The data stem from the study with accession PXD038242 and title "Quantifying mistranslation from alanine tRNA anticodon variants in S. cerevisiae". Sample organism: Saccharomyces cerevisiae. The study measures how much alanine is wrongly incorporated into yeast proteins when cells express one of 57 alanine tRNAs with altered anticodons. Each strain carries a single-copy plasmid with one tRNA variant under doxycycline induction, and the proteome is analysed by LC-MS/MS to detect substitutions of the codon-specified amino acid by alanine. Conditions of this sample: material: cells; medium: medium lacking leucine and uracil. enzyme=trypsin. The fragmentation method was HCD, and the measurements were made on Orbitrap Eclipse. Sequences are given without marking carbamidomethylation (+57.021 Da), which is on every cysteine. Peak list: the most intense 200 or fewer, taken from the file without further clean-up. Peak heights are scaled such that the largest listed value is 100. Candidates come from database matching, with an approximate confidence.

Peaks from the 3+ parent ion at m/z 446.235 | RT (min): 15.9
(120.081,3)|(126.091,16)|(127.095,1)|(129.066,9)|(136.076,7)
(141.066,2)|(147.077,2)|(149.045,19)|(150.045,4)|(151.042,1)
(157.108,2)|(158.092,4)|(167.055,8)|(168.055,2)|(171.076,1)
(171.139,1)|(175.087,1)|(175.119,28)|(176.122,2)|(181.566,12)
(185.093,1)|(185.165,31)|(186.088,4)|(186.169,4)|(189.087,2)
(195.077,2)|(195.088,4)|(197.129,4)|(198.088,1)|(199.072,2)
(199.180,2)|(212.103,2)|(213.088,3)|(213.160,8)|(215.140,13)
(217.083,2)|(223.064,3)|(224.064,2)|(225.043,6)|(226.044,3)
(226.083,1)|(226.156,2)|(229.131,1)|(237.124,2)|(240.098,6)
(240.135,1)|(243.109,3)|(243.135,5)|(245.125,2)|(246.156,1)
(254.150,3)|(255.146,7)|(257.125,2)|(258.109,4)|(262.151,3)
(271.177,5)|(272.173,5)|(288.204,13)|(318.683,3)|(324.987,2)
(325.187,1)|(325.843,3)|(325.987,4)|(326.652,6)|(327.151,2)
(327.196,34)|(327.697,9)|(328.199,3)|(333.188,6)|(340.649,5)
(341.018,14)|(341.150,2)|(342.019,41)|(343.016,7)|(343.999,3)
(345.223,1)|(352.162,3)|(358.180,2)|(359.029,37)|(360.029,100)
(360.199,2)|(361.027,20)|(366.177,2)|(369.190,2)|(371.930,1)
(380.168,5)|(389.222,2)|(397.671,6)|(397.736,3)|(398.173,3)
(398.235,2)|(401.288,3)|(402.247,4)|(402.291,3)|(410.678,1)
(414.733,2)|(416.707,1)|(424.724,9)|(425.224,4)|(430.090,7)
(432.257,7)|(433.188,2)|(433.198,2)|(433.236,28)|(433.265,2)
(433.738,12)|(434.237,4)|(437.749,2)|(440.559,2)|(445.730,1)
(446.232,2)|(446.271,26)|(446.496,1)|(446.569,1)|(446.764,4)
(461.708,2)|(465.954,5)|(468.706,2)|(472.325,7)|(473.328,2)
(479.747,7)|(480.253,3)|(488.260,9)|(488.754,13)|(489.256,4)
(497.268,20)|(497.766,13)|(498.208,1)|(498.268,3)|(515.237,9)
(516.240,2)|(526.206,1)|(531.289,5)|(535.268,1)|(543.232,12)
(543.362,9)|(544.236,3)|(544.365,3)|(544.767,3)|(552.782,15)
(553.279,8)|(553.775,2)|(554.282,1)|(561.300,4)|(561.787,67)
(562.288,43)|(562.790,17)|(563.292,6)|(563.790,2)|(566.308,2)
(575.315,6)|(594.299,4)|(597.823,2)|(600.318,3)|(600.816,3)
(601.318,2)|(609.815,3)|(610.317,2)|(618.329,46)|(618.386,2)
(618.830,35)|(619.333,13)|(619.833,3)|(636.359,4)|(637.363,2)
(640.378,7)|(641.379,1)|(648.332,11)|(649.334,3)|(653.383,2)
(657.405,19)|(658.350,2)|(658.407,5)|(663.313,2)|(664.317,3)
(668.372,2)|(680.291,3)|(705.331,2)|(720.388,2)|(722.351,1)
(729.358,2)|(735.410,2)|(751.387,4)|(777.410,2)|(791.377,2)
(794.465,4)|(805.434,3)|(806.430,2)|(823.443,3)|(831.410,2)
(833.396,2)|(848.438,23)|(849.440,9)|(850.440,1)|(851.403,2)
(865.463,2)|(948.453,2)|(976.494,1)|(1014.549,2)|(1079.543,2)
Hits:
1. HGQGYHNAAILR [99%]
Modified residues: none
Share of listed intensity explained: 15%
Protein match: Probable phosphoglycerate mutase PMU1 (PMU1, P36069)
Location: 61-72
Taxon: Saccharomyces cerevisiae
Peak annotations:
136.08,imm. Y
157.11,y1-H2O+
158.09,y1-NH3+
175.12,y1+
176.12,y1+ isotope
195.09,b2+
271.18,y2-NH3+
288.20,y2+
340.65,b6++
341.15,b6++ isotope
380.17,b4+
389.22,y7-NH3++
397.67,b7++
397.74,y7++
398.17,b7++ isotope
398.24,y7++ isotope
401.29,y3+
433.19,b8++
440.56,precursor-NH3+++
446.23,precursor+++
446.57,precursor+++ isotope
468.71,b9++
472.33,y4+
473.33,y4+ isotope
515.24,a5+
516.24,a5+ isotope
526.21,b5-NH3+
543.23,b5+
543.36,y5+
544.24,b5+ isotope
544.37,y5+ isotope
600.32,y11++
600.82,y11++ isotope
601.32,y11++ 2nd isotope
640.38,y6-NH3+
641.38,y6-NH3+ isotope
657.41,y6+
658.41,y6+ isotope
680.29,b6+
794.47,y7+
1014.55,y9+
Probably co-isolated: ELSEVASR, 2+, precursor 445.73. Ions: b2+ 243.14, y2+ 262.15, y3+ 333.19, y4+ 432.26, y5+ 561.30, y6+ 648.33